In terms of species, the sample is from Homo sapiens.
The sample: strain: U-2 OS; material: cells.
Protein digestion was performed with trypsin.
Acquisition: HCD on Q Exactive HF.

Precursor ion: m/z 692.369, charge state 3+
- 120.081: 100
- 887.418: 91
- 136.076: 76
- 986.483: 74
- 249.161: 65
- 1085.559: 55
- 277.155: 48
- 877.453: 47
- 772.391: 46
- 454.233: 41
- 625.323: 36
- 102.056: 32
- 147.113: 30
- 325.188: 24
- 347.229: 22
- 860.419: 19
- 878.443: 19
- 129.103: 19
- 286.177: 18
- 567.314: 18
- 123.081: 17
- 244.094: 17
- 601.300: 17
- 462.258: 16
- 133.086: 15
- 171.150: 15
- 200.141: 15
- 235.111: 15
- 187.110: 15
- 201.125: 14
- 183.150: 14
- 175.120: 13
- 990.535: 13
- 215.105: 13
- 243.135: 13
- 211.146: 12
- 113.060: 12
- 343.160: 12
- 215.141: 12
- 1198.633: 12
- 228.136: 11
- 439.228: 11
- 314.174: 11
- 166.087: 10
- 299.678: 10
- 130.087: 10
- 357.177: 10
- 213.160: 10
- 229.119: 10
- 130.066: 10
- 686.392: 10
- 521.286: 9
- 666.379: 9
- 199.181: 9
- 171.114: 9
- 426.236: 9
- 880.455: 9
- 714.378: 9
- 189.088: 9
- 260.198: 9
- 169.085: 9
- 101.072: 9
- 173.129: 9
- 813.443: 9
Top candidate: YLFPLNEIVVDFYDSLK
Probability: 99%
Other candidates: none
Chemical formula: C101H147N19O28
Matched intensity: 77%
Bond coverage: 11 of 16
Protein match: Translation factor GUF1, mitochondrial (GUF1, Q8N442)
Protein positions: 514-530
Species: Homo sapiens
Observed mass: 2074.085 Da
Order taken from the database: Y1-L2, F3-E7
Peak assignments:
- Imm-E, 102.056
- Imm-F, 120.081
- y1-H2O, 129.103
- y1-NH3, 130.087
- Imm-Y, 136.076
- y1, 147.113
- internal SL-CO, 173.129
- internal PL-CO, 183.150
- internal VD-CO, 187.110
- internal LN-CO, 200.141
- internal SL, 201.125
- internal PL, 211.146
- internal IV, 213.160
- internal VD, 215.105
- internal EI-CO, 215.141
- internal LN, 228.136
- internal EI, 243.135
- internal NE, 244.094
- a2, 249.161
- y2, 260.198
- b2, 277.155
- internal VVD, 314.174
- internal PLN, 325.188
- y3, 347.229
- internal LNE, 357.177
- internal PLNE, 454.233
- y4, 462.258
- internal PLNEI, 567.314
- y5, 625.323
- y6, 772.391
- b7-NH3, 860.419
- b7, 877.453
- y7, 887.418
- y8, 986.483
- b8, 990.535
- y9, 1085.559
- y10, 1198.633